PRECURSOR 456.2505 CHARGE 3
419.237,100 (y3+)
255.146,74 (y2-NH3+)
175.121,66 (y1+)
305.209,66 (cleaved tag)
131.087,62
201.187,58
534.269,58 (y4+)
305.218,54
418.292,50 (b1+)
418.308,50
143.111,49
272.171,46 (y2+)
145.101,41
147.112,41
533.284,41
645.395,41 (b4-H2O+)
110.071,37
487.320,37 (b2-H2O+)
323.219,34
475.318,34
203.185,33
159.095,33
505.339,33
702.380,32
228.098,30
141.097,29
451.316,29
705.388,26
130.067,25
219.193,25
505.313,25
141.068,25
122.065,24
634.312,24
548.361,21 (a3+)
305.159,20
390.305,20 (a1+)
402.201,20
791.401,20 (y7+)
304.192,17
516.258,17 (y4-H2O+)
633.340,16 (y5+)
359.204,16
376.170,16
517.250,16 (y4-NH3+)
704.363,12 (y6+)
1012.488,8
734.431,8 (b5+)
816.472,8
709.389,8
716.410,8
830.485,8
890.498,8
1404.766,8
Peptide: [iTRAQ8plex]-LSASAVDFPR
Chance of being right: 0.99
Alternative assignments: none close
Backbone bonds with an ion: 8 of 9
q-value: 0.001
Stretches of unproven order: S2-A3

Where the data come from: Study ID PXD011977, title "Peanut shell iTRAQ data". Material from Arachis hypogaea was analysed. Experimental condition: run type: fraction series; material: shell; extract: high-pH reversed-phase peptide fraction; itraq channels: mixed treatment conditions. Protease: trypsin. Instrument of acquisition: TripleTOF 5600.